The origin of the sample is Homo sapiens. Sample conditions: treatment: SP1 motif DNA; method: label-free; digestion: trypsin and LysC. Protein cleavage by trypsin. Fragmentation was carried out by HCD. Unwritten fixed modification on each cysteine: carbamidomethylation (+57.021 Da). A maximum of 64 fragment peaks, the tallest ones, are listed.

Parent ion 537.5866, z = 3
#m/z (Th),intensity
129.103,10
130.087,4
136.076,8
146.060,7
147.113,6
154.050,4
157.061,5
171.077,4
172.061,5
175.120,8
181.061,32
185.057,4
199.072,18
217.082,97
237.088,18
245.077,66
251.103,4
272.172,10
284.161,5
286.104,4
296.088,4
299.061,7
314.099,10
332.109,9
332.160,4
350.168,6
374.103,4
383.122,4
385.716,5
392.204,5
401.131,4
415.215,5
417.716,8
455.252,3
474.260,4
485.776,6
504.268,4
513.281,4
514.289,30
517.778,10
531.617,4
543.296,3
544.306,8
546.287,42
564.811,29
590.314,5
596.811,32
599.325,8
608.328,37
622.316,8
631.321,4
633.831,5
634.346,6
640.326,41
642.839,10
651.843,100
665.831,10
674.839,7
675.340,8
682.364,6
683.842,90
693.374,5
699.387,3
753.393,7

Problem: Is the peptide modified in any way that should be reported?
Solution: Yes, this peptide carries oxidation on M10.

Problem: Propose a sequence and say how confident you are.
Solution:
  DESSTGSLAM[Oxidation]STRPR (0.99)

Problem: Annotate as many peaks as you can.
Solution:
175.120  y1
272.172  y2
417.716  y7++
474.260  y8++
517.778  y9++
546.287  y10++
596.811  y11++
640.326  y12++
683.842  y13++
245.077  b2
332.109  b3
599.325  y5-NH3
699.387  y6-CH4SO
385.716  y7-CH4SO++
485.776  y9-CH4SO++
514.289  y10-CH4SO++
564.811  y11-CH4SO++
608.328  y12-CH4SO++
631.321  y12-H2O++
651.843  y13-CH4SO++
674.839  y13-H2O++
314.099  b3-H2O
401.131  b4-H2O
217.082  a2
675.340  y13-H2O++ isotope

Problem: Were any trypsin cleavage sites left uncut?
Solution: Zero missed sites.